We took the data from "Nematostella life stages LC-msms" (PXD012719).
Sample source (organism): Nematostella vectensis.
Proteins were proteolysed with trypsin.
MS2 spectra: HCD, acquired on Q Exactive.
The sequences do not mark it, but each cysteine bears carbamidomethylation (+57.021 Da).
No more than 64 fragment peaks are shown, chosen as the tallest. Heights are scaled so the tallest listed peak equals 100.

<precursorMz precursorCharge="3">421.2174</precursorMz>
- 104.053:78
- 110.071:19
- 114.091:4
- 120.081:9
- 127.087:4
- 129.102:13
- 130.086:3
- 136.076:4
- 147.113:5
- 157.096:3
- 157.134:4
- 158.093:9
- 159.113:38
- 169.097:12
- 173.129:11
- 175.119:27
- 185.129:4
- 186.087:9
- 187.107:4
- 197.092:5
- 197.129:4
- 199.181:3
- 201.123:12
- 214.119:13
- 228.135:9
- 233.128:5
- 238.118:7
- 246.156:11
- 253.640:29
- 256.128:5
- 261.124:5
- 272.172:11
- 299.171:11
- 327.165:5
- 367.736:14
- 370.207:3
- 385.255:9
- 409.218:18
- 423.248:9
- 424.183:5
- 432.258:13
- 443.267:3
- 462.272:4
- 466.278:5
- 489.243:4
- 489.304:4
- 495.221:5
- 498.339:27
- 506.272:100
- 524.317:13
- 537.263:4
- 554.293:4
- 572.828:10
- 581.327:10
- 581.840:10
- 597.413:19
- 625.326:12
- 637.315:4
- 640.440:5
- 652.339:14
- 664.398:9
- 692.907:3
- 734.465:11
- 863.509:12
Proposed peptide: LNAPSAAMPYAR
Match confidence: 0.99
Share of listed intensity explained: 49%
Backbone bonds with an ion: 8 of 11
Protein's organism: Nematostella vectensis
Precursor neutral mass: 1260.630 Da
Assignments: 175.119 y1 +R, 246.156 y2 +A, 409.218 y3 +Y, 506.272 y4 +P, 253.640 y4 2+, 637.315 y5 +M, 228.135 b2 +LN, 299.171 b3 +A, 554.293 b6 +PSA, 625.326 b7 +A, 158.093 y1-NH3, 489.243 y4-NH3, 537.263 b6-NH3, 169.097 internal AP, 186.087 internal NA, 233.128 internal PY-CO, 238.118 internal APS-H2O, 256.128 internal APS, 261.124 internal PY, 327.165 internal APSA, 104.053 imm. M, 136.076 imm. Y